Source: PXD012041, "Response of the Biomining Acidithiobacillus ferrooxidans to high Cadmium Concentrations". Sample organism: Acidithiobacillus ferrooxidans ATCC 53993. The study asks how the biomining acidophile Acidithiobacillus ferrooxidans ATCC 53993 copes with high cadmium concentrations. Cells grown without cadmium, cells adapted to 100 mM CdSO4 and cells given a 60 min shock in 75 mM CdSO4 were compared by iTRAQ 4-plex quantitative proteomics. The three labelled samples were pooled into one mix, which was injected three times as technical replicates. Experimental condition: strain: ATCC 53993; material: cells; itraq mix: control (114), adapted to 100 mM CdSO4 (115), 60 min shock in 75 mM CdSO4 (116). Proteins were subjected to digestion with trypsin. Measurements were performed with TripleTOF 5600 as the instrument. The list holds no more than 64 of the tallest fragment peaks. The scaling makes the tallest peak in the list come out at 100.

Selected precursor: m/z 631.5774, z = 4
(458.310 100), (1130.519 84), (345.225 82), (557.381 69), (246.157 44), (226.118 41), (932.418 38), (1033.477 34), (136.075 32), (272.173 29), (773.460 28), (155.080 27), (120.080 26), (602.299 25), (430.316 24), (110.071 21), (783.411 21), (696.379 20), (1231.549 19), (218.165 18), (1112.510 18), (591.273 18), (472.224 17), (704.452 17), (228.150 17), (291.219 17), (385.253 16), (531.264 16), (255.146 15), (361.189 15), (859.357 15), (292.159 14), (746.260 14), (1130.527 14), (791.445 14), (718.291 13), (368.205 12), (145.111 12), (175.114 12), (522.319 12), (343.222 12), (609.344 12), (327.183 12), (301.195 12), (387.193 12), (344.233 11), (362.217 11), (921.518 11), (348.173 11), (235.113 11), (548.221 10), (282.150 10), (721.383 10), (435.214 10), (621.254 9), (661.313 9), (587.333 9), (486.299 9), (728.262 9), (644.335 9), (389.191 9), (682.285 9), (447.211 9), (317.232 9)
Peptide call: (+144.10)-TVIVFSLPGAYTPTC(+45.99)SSSHLPR - 0.99
Elemental formula: C110[13C]3H179N28[15N]O32S2
Calculated mass: 2522.2783 Da
Backbone bonds with an ion: 14 of 21
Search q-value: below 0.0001
Measured neutral mass: 2522.280 Da
Order not fixed by the main ion series: S6-Y11, P13-T14, P21-R22
Ions assigned: [(458.310, "b3+"), (1130.519, "y10+"), (345.225, "b2+"), (557.381, "b4+"), (246.157, "b1+"), (226.118, "internal-PGA"), (932.418, "y8+"), (1033.477, "y19++"), (136.075, "immonium Y"), (272.173, "y2+"), (773.460, "b6-H2O+"), (155.080, "internal-PG"), (120.080, "immonium F"), (430.316, "a3+"), (110.071, "immonium H"), (783.411, "y7+"), (696.379, "y6+"), (1231.549, "y11+"), (218.165, "a1+"), (1112.510, "y10-H2O+"), (704.452, "b5+"), (385.253, "y3+"), (255.146, "y2-NH3+"), (145.111, "cleaved tag"), (522.319, "y4+"), (609.344, "y5+"), (317.232, "a2+")]